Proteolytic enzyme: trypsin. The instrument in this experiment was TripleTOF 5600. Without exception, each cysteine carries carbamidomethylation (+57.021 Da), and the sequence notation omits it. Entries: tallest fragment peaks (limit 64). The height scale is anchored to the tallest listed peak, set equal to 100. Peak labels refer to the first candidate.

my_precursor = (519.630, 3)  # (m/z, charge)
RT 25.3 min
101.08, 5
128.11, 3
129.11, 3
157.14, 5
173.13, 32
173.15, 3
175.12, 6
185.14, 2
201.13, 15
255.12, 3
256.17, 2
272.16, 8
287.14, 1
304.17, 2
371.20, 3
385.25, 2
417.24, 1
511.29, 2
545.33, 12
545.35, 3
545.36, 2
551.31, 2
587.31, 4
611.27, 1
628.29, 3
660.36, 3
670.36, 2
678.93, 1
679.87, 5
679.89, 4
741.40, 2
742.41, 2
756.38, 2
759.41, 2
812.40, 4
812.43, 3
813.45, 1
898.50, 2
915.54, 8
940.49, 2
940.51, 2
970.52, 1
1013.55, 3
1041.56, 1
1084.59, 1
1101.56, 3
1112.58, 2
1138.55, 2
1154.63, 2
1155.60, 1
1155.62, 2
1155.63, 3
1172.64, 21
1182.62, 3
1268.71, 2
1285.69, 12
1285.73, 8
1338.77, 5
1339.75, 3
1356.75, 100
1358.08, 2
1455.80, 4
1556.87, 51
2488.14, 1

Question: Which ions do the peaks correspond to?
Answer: 304.17 is y2 +ER; 417.24 is y3 +I; 545.33 is y4 +K; 660.36 is y5 +D; 915.54 is y7 +RV; 551.31 is y9^2+ +AD; 1172.64 is y10 +A; 1285.73 is y11 +I; 1356.75 is y12 +A; 1455.80 is y13 +V; 272.16 is b3 +TVA; 385.25 is b4 +I; 287.14 is y2-17; 742.41 is y6-17; 898.50 is y7-17; 1013.55 is y8-17; 1084.59 is y9-17; 1154.63 is y10-18; 1155.62 is y10-17; 1268.71 is y11-17; 1338.77 is y12-18; 1339.75 is y12-17; 670.36 is y12-17^2+; 1556.87 is prec; 371.20 is int. DRV; 1155.63 is y10-18 isotope

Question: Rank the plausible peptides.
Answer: TVAIAADRVDKIER - confident

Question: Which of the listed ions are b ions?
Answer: b3 and b4.

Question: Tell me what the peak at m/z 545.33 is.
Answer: What appears at m/z 545.33 is y4, namely the last 4 residues (KIER), charge 1+.